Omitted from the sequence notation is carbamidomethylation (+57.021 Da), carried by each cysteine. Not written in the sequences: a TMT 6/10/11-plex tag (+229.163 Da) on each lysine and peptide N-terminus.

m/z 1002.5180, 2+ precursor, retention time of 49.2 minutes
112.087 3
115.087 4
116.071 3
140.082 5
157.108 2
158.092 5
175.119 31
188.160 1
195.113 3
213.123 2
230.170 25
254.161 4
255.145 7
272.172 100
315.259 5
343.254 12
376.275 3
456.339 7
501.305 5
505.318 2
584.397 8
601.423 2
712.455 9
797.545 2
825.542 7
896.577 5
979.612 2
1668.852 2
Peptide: LLQQLAM(ox)TGTEEGDPR
Confidence in the match: 99%
Modifications: oxidation on M7
Calculated monoisotopic mass: 2003.0196 Da
Cleavages seen: 8 of 15
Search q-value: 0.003
Measured neutral mass: 2003.021 Da
Order not fixed by the main ion series: M7-D14
Peak labels: 112.087 immonium R-17 | 157.108 y1-18 | 158.092 y1-17 | 175.119 y1 | 230.170 cleaved tag | 254.161 y2-18 | 255.145 y2-17 | 272.172 y2 | 315.259 a1 | 343.254 b1 | 456.339 b2 | 584.397 b3 | 712.455 b4 | 797.545 a5 | 825.542 b5 | 896.577 b6 | 979.612 b7-64

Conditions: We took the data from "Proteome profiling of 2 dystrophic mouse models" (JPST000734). The material is from Mus musculus. Experimental condition: strain: C57BL/6 background; material: tibialis anterior muscle; health: mixed: healthy and Duchenne muscular dystrophy models; time: 80 weeks of age; multiplexed genotypes: wild type, mdx, mdx52 (3 mice each); fraction: IEF fraction 26. Protein cleavage by trypsin. Note that the data were acquired on Q Exactive with HCD fragmentation.